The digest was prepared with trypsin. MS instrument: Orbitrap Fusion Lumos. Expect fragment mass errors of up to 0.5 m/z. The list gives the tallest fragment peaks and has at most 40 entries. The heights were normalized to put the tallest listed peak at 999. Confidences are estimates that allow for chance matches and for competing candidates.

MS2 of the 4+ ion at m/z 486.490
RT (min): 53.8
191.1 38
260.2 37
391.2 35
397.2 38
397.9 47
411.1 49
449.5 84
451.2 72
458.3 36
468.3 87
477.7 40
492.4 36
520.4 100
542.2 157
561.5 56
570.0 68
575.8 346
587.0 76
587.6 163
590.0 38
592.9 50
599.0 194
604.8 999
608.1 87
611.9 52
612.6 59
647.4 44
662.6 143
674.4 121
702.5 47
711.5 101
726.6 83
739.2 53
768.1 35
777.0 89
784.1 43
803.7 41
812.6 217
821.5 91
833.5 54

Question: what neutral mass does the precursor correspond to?
From (m/z − 1.00728) × 4 we get 1941.931 Da.

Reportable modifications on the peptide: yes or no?
No modification to report.

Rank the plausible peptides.
MSTGDKTTMRDLSQMLK
How sure: high, 99%

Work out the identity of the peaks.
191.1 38 a2
260.2 37 y2
391.2 35 y3
397.2 38 unassigned
397.9 47 unassigned
411.1 49 unassigned
449.5 84 unassigned
451.2 72 unassigned
458.3 36 unassigned
468.3 87 b9-18^2+
477.7 40 unassigned
492.4 36 unassigned
520.4 100 unassigned
542.2 157 y14^3+
561.5 56 y9^2+
570.0 68 unassigned
575.8 346 y15^3+
587.0 76 unassigned
587.6 163 unassigned
590.0 38 unassigned
592.9 50 unassigned
599.0 194 unassigned
604.8 999 y16^3+
608.1 87 unassigned
611.9 52 y10^2+
612.6 59 unassigned
647.4 44 unassigned
662.6 143 y11^2+
674.4 121 unassigned
702.5 47 unassigned
711.5 101 unassigned
726.6 83 y12^2+
739.2 53 unassigned
768.1 35 unassigned
777.0 89 b14^2+
784.1 43 y13^2+
803.7 41 unassigned
812.6 217 y14^2+
821.5 91 unassigned
833.5 54 unassigned

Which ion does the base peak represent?
The peak at m/z 604.8 belongs to y16^3+, i.e. the last 16 residues (STGDKTTMRDLSQMLK), charge 3+.

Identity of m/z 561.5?
The signal at m/z 561.5 corresponds to y9^2+, namely the last 9 residues (MRDLSQMLK), charge 2+.

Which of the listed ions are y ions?
y2, y3, y9, y10, y11, y12, y13, y14, y15 and y16.